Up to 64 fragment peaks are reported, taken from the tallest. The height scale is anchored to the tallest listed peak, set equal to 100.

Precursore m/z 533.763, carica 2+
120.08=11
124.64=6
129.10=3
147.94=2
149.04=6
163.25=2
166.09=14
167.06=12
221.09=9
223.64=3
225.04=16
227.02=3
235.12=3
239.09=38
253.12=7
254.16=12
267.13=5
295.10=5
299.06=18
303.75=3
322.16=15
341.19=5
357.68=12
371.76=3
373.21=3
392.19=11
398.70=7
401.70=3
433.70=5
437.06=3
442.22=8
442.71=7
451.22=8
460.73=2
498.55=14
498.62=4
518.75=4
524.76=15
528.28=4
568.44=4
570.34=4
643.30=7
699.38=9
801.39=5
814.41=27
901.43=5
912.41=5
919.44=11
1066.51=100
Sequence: SPRKTEDSF (almost certain, 99%)
Modifications: none
Molecular formula: C45H71N13O17
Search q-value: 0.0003
Assignments: immonium F at 120.08, y1 at 166.09, y2 at 253.12, b3 at 341.19, b7-H2O++ at 398.70, b8-H2O++ at 442.22, b8-NH3++ at 442.71, b8++ at 451.22, precursor-H2O++ at 524.76, b5 at 570.34, b6 at 699.38, b7 at 814.41, b8 at 901.43, precursor at 1066.51

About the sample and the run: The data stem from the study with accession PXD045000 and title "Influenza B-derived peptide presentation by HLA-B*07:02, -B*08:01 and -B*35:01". Sample origin: Homo sapiens. Sample conditions: strain: C1R.B*35:01; material: B-lymphoblastoid cells; genotype: transfected with HLA-B*35:01; treatment: uninfected; extract: HLA class I peptides immunopurified with W6/32 antibody; fraction: pool 8. Peptides analyzed as is, no protease digest. Mass spectrometer: Q Exactive.